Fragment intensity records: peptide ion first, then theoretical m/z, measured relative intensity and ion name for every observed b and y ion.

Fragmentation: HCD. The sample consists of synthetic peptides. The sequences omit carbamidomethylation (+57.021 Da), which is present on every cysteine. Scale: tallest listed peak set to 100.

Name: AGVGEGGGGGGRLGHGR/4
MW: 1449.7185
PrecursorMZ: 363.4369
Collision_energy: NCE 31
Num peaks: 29
129.066 4 b2+
175.119 6 y1+
185.103 2 y3++
213.614 1 y4++
228.134 2 b3+
232.140 5 y2+
251.481 1 y7+++
270.156 1 y5++
270.488 3 y8+++
285.156 2 b4+
289.495 10 y9+++
308.502 9 y10+++
327.509 3 y11+++
346.516 1 y12+++
348.207 1 y6++
369.199 3 y3+
376.717 5 y7++
405.228 18 y8++
407.202 1 b15+++
414.198 1 b5+
426.221 8 y4+
433.739 30 y9++
462.250 29 y10++
471.220 1 b6+
490.760 20 y11++
519.271 100 y12++
539.305 6 y5+
583.792 3 y13++
612.303 24 y14++

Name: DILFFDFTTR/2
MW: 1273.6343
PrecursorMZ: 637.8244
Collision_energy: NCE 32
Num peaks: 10
175.119 12 y1+
229.118 92 b2+
342.202 37 b3+
377.214 9 y3+
489.271 5 b4+
524.283 41 y4+
639.310 32 y5+
786.378 95 y6+
933.446 100 y7+
1046.531 58 y8+

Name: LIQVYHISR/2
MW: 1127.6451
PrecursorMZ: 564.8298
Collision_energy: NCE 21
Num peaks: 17
175.119 7 y1+
227.175 27 b2+
262.151 8 y2+
355.234 35 b3+
375.235 8 y3+
451.746 100 y7++
454.302 14 b4+
477.774 11 b8++
508.288 20 y8++
512.294 23 y4+
617.366 5 b5+
675.357 40 y5+
754.425 5 b6+
774.426 35 y6+
867.509 4 b7+
902.484 50 y7+
954.541 4 b8+

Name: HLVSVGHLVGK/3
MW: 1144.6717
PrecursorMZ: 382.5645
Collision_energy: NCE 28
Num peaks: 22
147.113 34 y1+
204.134 40 y2+
251.150 56 b2+
277.176 35 y5++
303.203 31 y3+
305.687 22 y6++
350.219 15 b3+
365.703 100 b7++
398.737 17 y8++
416.287 42 y4+
422.245 51 b8++
437.251 30 b4+
448.272 27 y9++
471.780 10 b9++
500.290 16 b10++
504.814 9 y10++
553.346 8 y5+
593.341 59 b6+
610.367 31 y6+
709.436 7 y7+
730.399 13 b7+
796.468 26 y8+